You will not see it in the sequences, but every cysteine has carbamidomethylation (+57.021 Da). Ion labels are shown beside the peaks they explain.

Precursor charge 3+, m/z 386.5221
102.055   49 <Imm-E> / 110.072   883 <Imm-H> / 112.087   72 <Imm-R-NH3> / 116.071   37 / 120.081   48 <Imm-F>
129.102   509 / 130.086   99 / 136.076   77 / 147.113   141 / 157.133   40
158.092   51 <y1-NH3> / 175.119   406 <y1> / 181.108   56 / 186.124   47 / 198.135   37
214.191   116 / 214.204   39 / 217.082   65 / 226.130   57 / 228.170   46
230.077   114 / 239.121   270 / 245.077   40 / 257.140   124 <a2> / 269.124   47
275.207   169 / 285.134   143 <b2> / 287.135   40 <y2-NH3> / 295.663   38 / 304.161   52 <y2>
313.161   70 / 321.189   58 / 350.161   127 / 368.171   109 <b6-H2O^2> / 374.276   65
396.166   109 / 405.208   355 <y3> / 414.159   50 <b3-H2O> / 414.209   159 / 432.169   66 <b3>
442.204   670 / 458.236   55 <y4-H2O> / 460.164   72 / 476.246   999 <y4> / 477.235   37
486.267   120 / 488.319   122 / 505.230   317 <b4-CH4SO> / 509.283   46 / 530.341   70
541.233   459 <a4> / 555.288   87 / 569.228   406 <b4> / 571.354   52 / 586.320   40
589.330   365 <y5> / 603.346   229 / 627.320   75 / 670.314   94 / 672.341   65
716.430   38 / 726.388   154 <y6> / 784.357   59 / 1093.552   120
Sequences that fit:
1. HFM[Oxidation]HLATER | 99%
Error: -0.3 ppm
Explained intensity: 53%
Backbone bonds with an ion: 7 of 8
Neutral mass: 1156.544 Da

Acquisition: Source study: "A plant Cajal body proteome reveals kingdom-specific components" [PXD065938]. Source species: Nicotiana benthamiana. The sample: material: leaf; extract: streptavidin-enriched biotinylated proteins; treatment: biotin labelling; method: Q Exactive HF, top7; pooled peak list. The digest was prepared with trypsin. Fragment peaks have been charge-reduced to 1+ wherever their charge could be determined.